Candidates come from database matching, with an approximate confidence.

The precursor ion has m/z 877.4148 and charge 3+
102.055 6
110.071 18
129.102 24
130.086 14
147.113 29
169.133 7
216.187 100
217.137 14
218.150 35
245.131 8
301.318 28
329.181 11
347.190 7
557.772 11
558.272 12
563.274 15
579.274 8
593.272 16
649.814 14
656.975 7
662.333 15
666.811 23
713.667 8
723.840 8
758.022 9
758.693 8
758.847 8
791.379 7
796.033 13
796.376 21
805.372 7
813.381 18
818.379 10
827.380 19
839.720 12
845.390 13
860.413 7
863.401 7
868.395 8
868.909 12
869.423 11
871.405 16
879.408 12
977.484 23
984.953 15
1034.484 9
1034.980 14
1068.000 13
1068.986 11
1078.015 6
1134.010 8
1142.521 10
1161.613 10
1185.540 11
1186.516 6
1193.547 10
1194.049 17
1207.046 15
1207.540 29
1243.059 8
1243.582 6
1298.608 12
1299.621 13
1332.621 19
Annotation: 147.113 is y1, 218.150 is y2, 347.190 is y3, 563.274 is y5, 662.333 is y6, 977.484 is y9, 557.772 is y10²⁺, 1298.608 is y12, 649.814 is y12²⁺, 1068.000 is y18²⁺, 758.022 is y19³⁺, 1193.547 is y20²⁺, 796.033 is y20³⁺, 839.720 is y21³⁺, 245.131 is b2, 1185.540 is b9, 593.272 is b9²⁺, 1332.621 is b10, 666.811 is b10²⁺, 758.847 is b12²⁺, 827.380 is b13²⁺, 984.953 is b16²⁺, 1034.484 is b17²⁺, 1078.015 is b18²⁺, 1142.521 is b19²⁺, 1207.046 is b20²⁺, 129.102 is y1-H2O, 130.086 is y1-NH3, 329.181 is y3-H2O, 860.413 is y8-H2O, 818.379 is b13-H2O²⁺, 868.395 is b14-NH3²⁺, 1068.986 is b18-H2O²⁺, 1134.010 is b19-NH3²⁺, 217.137 is a2, 871.405 is precursor-H2O³⁺, 102.055 is imm(E), 110.071 is imm(H), 558.272 is y10²⁺+i, 1034.980 is b17²⁺+i, 1194.049 is y20²⁺+i, 1207.540 is b20²⁺+i, 1299.621 is y12+i
Putative peptide: IMNHEERFQFPSHVTDVSEEAK
Probability correct: 0.99
Elemental formula: C114H172N32O38S; Bonds covered: 14 of 21; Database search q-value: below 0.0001

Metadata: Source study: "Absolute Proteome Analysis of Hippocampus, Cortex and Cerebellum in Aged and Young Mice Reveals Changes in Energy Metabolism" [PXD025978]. The origin of the sample is Mus musculus. Sample conditions: strain: C57BL/10J; extract: SDS lysate, MED FASP LysC and trypsin digest. The digest was prepared with trypsin. MS instrument: Q Exactive HF | fragmentation: HCD.